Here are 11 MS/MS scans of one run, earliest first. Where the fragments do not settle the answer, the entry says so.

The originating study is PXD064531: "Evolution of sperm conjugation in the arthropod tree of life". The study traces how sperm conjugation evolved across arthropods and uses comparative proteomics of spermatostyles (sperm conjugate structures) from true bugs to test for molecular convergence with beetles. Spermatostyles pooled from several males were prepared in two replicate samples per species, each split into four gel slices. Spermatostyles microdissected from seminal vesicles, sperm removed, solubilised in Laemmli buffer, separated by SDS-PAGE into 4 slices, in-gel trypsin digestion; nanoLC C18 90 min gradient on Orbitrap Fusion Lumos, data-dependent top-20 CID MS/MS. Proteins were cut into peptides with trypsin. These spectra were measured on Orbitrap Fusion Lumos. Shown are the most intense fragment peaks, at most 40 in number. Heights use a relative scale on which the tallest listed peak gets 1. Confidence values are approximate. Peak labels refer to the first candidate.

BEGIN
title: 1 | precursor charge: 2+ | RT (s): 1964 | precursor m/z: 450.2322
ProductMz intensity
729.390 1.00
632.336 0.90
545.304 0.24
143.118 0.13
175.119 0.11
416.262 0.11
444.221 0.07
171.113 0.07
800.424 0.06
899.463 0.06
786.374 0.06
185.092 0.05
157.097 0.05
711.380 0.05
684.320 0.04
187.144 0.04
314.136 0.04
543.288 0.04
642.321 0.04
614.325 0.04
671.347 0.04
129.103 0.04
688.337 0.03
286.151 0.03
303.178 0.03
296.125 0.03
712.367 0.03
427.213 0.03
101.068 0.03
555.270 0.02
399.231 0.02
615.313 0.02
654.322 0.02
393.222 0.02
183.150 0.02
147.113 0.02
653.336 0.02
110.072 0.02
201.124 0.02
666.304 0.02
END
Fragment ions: y1 at 175.119, a2 at 201.124, y4 at 444.221, y5 at 543.288, y6-H2O at 653.336, y6-NH3 at 654.322, y6 at 671.347, y7 at 786.374, precursor at 899.463
Peptide call: IDQVGPDR 0.90
Likely interfering peptide: VAPSEIQR, 2+, precursor 450.25. Ions: b2 at 171.113, y2 at 303.178, y3 at 416.262, y4 at 545.304, y5 at 632.336, y6 at 729.390, y7 at 800.424

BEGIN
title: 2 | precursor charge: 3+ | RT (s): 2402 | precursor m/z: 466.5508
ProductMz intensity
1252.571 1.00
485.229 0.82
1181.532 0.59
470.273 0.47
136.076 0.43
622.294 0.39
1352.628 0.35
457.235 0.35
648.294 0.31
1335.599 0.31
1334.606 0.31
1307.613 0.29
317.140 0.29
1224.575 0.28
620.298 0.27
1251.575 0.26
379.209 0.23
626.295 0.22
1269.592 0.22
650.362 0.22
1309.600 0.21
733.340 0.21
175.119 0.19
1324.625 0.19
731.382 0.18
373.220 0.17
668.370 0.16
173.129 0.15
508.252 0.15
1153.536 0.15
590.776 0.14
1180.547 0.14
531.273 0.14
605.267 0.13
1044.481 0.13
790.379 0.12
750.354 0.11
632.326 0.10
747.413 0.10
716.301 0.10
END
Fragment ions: immonium Y at 136.076, y1 at 175.119, b2 at 317.140, y3 at 379.209, a4 at 457.235, b4 at 485.229, y4 at 508.252, y5-NH3 at 605.267, a5 at 620.298, y5 at 622.294, b5 at 648.294, y6 at 750.354
Peptide call: RC[Carbamidomethyl]PAYQNEFGR 0.99

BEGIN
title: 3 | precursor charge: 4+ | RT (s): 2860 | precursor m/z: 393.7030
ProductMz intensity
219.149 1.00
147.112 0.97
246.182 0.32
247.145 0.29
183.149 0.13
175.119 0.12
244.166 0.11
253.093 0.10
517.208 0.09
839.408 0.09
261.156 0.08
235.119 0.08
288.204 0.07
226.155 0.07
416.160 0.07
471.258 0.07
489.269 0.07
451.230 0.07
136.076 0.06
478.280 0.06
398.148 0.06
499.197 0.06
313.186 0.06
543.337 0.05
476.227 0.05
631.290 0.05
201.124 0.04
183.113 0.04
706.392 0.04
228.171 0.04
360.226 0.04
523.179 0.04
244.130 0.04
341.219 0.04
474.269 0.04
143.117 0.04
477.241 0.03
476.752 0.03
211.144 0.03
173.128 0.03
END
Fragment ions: immonium Y at 136.076, y1 at 147.112, y2-NH3 at 244.130, b2 at 253.093, y2 at 261.156, y3 at 360.226, b3-H2O at 398.148, b3 at 416.160, y4-H2O at 471.258, b8(2+) at 476.752, y4 at 489.269, b4-H2O at 499.197, b4 at 517.208, b7 at 839.408
Peptide call: HDYTPKPIMEVNK 0.99

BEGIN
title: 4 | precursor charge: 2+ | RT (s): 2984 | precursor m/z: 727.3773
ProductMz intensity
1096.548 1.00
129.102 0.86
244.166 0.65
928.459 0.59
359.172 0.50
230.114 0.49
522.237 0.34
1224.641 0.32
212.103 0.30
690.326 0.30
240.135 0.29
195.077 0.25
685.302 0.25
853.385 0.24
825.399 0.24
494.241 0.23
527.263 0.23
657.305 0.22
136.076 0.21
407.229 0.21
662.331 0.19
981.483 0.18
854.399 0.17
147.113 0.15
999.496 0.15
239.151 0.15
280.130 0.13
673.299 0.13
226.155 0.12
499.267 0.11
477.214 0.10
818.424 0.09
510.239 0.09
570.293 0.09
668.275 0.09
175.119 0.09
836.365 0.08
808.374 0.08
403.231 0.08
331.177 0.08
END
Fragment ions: y1-H2O at 129.102, immonium Y at 136.076, y1 at 147.113, b2-H2O at 212.103, y2-H2O at 226.155, b2 at 230.114, y2 at 244.166, PNF internal at 359.172, y3 at 407.229, PNFY internal at 522.237, PAPNF internal at 527.263, y4 at 570.293, PNFYY internal at 685.302, PAPNFY internal at 690.326, y7 at 928.459, y8 at 999.496, y9 at 1096.548, y10 at 1224.641
Peptide call: TQKPAPNFYYPK 0.99

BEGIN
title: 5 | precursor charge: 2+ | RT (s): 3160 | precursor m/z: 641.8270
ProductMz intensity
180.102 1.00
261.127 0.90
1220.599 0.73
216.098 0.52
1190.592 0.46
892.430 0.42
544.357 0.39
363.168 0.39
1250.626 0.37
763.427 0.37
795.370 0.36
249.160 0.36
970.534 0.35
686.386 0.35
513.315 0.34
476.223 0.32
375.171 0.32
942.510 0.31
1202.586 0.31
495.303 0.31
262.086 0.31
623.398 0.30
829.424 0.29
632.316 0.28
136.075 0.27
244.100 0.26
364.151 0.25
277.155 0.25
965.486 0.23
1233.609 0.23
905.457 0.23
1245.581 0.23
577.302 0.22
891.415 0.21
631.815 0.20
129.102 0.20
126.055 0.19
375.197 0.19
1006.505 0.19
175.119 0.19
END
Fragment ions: immonium Y at 136.075, y1 at 175.119, a2 at 249.160, b2 at 277.155, y8 at 1006.505
Peptide call: IYIQQDM[Oxidation]SIR 0.60

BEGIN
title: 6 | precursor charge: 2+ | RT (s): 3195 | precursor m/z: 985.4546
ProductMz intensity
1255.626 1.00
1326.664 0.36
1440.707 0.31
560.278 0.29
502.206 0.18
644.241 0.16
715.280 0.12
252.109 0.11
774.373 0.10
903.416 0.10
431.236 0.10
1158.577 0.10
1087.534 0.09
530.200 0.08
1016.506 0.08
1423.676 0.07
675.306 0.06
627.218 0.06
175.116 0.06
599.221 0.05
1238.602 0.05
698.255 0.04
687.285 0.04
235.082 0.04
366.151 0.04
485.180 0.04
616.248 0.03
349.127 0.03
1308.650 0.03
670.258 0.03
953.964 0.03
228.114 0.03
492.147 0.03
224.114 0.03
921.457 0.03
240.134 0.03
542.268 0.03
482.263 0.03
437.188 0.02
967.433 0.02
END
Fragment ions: NH-CO internal at 224.114, APA internal at 240.134, NH internal at 252.109, NHN internal at 366.151, y4 at 431.236, NHNA internal at 437.188, PAAIE internal at 482.263, a4 at 502.206, b4 at 530.200, y5-H2O at 542.268, y5 at 560.278, a5 at 616.248, b5-NH3 at 627.218, b5 at 644.241, y6 at 675.306, a6 at 687.285, b6-NH3 at 698.255, b6 at 715.280, y7 at 774.373, y8 at 903.416, y9 at 1016.506, y10 at 1087.534, y11 at 1158.577, y12-NH3 at 1238.602, y12 at 1255.626, y13-H2O at 1308.650, y13 at 1326.664, y14-NH3 at 1423.676, y14 at 1440.707
Peptide call: YDNHNAPAAIEVDEAANR 0.99

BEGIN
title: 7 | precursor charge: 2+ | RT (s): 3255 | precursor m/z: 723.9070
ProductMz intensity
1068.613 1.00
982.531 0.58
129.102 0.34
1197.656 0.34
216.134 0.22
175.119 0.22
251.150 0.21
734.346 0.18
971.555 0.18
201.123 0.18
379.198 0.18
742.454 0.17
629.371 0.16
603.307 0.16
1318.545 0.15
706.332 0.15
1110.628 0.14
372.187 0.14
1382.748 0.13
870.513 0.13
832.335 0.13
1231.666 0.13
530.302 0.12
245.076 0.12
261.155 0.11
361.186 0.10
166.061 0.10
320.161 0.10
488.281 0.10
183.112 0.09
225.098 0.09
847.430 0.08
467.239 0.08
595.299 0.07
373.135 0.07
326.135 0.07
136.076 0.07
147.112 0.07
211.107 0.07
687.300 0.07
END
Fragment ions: immonium Y at 136.076, y1 at 175.119, b2 at 216.134, b3-H2O at 361.186, b3 at 379.198, y4 at 530.302, y5 at 629.371, y6 at 742.454, y7 at 870.513, y8 at 971.555, y9 at 1068.613, y10 at 1231.666
Peptide call: SKYPTQLVLNQR 0.99

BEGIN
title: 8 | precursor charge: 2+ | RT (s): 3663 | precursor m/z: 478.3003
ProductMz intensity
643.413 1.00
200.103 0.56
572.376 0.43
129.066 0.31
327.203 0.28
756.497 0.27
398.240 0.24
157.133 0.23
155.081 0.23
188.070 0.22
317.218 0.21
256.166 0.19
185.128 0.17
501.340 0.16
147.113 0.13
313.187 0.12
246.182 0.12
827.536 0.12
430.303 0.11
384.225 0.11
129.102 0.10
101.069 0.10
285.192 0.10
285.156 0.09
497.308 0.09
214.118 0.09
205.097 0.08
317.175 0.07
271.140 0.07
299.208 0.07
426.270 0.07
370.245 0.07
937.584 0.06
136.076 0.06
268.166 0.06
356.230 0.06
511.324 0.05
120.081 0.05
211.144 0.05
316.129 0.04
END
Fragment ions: a2 at 101.069, b2 at 129.066, y1-H2O at 129.102, y1 at 147.113, AL-CO internal at 157.133, AL internal at 185.128, b3 at 200.103, AAA internal at 214.118, y2 at 246.182, AAL internal at 256.166, a4 at 285.192, y3-H2O at 299.208, b4 at 313.187, y3 at 317.218, AALA internal at 327.203, a5 at 356.230, b5 at 384.225, y4 at 430.303, y5 at 501.340, y6 at 572.376, y7 at 643.413, y8 at 756.497, y9 at 827.536
Peptide call: GAALAAAIAVK 0.99

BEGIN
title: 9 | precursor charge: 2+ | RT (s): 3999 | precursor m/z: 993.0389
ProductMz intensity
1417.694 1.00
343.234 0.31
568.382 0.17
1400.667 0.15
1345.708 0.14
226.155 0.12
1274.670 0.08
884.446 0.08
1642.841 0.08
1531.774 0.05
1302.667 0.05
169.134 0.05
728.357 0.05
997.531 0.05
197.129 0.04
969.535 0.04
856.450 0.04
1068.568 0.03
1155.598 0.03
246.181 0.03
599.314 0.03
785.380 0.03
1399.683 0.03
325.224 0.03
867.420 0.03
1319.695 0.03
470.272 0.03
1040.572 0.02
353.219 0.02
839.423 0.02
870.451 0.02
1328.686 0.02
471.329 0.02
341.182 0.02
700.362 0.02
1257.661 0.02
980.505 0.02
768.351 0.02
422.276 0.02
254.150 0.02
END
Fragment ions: PV-CO internal at 169.134, PV internal at 197.129, PK internal at 226.155, y2 at 246.181, y3-H2O at 325.224, DPK internal at 341.182, y3 at 343.234, PKPV internal at 422.276, b4 at 470.272, y4 at 471.329, y5 at 568.382, b5 at 599.314, a6 at 700.362, b6 at 728.357, b7-NH3 at 768.351, b7 at 785.380, a8 at 856.450, b8-NH3 at 867.420, b16(2+) at 870.451, b8 at 884.446, a9 at 969.535, b9-NH3 at 980.505, b9 at 997.531, a10 at 1040.572, b10 at 1068.568, b11 at 1155.598, a12 at 1274.670, b12 at 1302.667, b13-H2O at 1399.683, b13-NH3 at 1400.667, b13 at 1417.694, b15 at 1642.841
Peptide call: RIAEEEGVIASFDPKPVK 0.99

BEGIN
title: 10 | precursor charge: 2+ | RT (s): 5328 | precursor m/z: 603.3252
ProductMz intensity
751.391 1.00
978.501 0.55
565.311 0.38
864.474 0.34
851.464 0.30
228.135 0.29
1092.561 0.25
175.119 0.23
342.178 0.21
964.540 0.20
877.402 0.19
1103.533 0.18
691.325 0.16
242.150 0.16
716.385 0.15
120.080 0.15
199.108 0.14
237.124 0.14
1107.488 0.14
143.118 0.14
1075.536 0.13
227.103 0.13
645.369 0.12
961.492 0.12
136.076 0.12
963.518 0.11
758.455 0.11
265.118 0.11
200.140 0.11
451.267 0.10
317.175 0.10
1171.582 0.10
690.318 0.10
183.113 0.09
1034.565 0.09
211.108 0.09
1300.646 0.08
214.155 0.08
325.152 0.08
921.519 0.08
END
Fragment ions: immonium Y at 136.076, y1 at 175.119, a2 at 200.140, b2-NH3 at 211.108, b2 at 228.135, b3-NH3 at 325.152, b3 at 342.178, y3 at 451.267, y4 at 565.311, y5 at 751.391, y6 at 864.474, y7-NH3 at 961.492, y8-NH3 at 1075.536, y8 at 1092.561
Peptide call: LNNLWNYLR 0.99

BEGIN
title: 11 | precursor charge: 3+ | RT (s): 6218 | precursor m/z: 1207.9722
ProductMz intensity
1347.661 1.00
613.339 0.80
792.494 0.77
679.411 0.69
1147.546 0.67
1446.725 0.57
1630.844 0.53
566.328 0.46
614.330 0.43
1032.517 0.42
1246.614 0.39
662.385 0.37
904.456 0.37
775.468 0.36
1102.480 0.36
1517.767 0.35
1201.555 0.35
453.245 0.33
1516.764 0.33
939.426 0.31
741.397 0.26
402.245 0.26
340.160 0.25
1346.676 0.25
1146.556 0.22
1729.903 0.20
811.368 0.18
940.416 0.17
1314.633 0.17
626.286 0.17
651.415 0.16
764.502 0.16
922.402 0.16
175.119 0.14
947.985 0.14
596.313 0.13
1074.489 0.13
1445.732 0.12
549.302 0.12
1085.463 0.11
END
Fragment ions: y1 at 175.119, PQN internal at 340.160, y3 at 402.245, b4 at 453.245, b5-NH3 at 549.302, b5 at 566.328, y5-NH3 at 596.313, y5 at 613.339, PQGSQQ internal at 626.286, a6 at 651.415, b6-NH3 at 662.385, b6 at 679.411, y6 at 741.397, a7 at 764.502, b7-NH3 at 775.468, b7 at 792.494, y7 at 904.456, y8 at 1032.517, y9 at 1146.556, y11 at 1346.676, y12 at 1445.732
Peptide call: LPQNLLLPQGSQQGQQYVLAVTVNQYQPNQVR 0.90